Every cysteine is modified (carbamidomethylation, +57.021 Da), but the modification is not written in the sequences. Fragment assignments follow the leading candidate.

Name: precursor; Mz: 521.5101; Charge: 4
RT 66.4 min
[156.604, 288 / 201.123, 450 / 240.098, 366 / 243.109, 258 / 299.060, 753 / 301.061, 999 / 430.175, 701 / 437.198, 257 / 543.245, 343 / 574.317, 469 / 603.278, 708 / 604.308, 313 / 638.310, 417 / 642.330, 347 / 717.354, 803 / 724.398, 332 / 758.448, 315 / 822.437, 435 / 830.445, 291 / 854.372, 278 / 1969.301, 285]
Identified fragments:
m/z 638.310: y5
m/z 822.437: y7
m/z 430.175: b3
m/z 642.330: b5
m/z 574.317: y5-CH4SO
Putative peptide: YEHLVTEFNQALSEM[+15.9949]KK, probability 90%
Modifications: oxidation on M15 | Molecular formula: C92H143N23O30S | Monoisotopic mass: 2082.0092 Da | Share of listed intensity explained: 25% | Backbone bonds with an ion: 4 of 16 | Organism: Streptococcus pneumoniae | Neutral mass: 2082.011 Da

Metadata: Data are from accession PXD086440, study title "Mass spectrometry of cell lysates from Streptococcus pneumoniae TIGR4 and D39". Species listed for the study: Streptococcus pneumoniae TIGR4 and Streptococcus pneumoniae D39. Digestion enzyme: trypsin. MS instrument: Q Exactive HF.